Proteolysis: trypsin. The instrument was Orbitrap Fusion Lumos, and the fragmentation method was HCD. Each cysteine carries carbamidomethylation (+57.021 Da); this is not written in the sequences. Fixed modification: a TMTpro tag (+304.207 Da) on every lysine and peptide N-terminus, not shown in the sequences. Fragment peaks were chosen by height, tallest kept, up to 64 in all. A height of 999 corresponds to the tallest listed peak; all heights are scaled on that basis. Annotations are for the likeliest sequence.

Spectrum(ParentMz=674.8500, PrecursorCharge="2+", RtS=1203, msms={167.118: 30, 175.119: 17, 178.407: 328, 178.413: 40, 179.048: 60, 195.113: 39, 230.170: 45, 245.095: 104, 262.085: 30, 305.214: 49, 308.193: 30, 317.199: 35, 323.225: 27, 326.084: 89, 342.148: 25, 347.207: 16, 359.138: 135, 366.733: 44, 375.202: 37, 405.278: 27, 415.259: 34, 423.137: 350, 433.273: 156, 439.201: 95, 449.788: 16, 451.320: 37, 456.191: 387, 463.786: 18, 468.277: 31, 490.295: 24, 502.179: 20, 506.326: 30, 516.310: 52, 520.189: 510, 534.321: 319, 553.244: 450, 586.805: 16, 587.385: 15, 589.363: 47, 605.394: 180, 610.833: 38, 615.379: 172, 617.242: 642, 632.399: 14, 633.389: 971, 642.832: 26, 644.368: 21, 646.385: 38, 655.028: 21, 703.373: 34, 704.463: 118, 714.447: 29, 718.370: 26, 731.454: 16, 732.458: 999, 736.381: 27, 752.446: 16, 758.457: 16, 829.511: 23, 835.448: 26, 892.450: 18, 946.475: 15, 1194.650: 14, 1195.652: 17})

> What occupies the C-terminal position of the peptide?
Cysteine, i.e. C.

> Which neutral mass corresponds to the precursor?
That works out to 1347.685 Da: (m/z − 1.00728) × 2.

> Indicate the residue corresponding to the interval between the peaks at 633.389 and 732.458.
The step is 99.069; valine (V) has residue mass 99.068 and matches it.

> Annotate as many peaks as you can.
y1 = 179.048 | y2 = 326.084 | y3 = 423.137 | y4 = 520.189 | y5 = 617.242 | b1 = 433.273 | b2 = 534.321 | b3 = 633.389 | b4 = 732.458 | b5 = 829.511 | y2-CH4SO = 262.085 | y3-CH4SO = 359.138 | y4-CH4SO = 456.191 | y4-H2O = 502.179 | y5-CH4SO = 553.244 | b2-H2O = 516.310 | b3-H2O = 615.379 | b4-H2O = 714.447 | a1 = 405.278 | a2 = 506.326 | a3 = 605.394 | a4 = 704.463 | int PP-CO = 167.118 | int PP = 195.113 | int PM[+15.9949] = 245.095 | int PPM[+15.9949] = 342.148 | int PPPM[+15.9949] = 439.201 | tag ion = 305.214

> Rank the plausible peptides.
QTVVPPPM[+15.9949]C [99%]

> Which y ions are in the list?
y1, y2, y3, y4 and y5.

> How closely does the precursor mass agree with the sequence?
Since the calculated m/z is 674.8498, the error works out to +0.2 ppm.

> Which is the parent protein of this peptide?
Elongator complex protein 1 (ELP1, O95163), residues 406 to 414.